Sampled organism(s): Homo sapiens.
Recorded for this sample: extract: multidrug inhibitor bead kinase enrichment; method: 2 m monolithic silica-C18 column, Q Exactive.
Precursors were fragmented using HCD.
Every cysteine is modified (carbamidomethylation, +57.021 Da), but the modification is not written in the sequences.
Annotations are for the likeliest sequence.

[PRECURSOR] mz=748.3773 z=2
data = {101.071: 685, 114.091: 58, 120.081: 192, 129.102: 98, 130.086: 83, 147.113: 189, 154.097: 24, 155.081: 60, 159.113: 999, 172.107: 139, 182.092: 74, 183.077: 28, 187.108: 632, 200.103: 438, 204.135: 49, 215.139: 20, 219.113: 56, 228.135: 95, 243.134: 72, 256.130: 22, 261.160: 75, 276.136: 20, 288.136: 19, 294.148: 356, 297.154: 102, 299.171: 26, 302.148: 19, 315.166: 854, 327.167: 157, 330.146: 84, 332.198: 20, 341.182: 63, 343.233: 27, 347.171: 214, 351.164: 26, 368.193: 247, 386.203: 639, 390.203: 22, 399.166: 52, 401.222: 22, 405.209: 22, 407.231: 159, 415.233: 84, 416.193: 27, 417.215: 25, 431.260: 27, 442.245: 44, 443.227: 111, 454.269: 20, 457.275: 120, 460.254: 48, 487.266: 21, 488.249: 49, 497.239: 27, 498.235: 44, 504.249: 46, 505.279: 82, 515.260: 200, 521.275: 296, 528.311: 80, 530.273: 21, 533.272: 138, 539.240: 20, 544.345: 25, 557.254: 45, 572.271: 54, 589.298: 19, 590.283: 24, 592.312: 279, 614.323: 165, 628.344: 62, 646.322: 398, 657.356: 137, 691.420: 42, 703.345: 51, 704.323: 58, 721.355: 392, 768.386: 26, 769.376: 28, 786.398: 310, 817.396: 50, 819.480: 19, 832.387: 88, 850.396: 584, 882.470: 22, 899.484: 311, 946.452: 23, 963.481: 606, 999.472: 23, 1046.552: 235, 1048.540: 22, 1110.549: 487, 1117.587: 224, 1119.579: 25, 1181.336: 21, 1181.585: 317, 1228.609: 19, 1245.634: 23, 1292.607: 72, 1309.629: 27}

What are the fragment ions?
101.071  immonium Q
120.081  immonium F
129.102  y1-H2O+
130.086  y1-NH3+
147.113  y1+
159.113  a2+
172.107  internal QA-CO
187.108  b2+
200.103  internal QA
215.139  internal LE-CO
219.113  internal AF
228.135  internal VQ
243.134  internal LE
261.160  internal FL
276.136  y2-H2O+
294.148  y2+
297.154  b3-H2O+
299.171  internal VQA
315.166  b3+
332.198  internal AFL
343.233  y3-CH4SO+
347.171  internal QAF
368.193  b4-H2O+
386.203  b4+
390.203  y3-NH3+
407.231  y3+
457.275  y4-CH4SO+
460.254  internal QAFL
504.249  y4-NH3+
505.279  a5+
515.260  b5-H2O+
521.275  y4+
528.311  y5-CH4SO+
533.272  b5+
592.312  y5+
628.344  b6-H2O+
646.322  y11-H2O++
657.356  y6-CH4SO+
703.345  y6-H2O+
704.323  y6-NH3+
721.355  y6+
786.398  y7-CH4SO+
832.387  y7-H2O+
850.396  y7+
899.484  y8-CH4SO+
946.452  y8-NH3+
963.481  y8+
1046.552  y9-CH4SO+
1110.549  y9+
1117.587  y10-CH4SO+
1181.585  y10+

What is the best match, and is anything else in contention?
SVQAFLEEANLM(ox)K
Chance of being right: 0.99

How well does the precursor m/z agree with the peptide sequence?
Calculation gives m/z 748.3767, hence an error of +0.8 ppm.

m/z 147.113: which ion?
Peak at m/z 147.113, assigned y1+: the last residue (K), charge 1+.

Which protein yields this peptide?
Tyrosine-protein kinase Lyn (LYN, P07948), residues 283 to 295.

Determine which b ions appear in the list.
b2, b3, b4 and b5.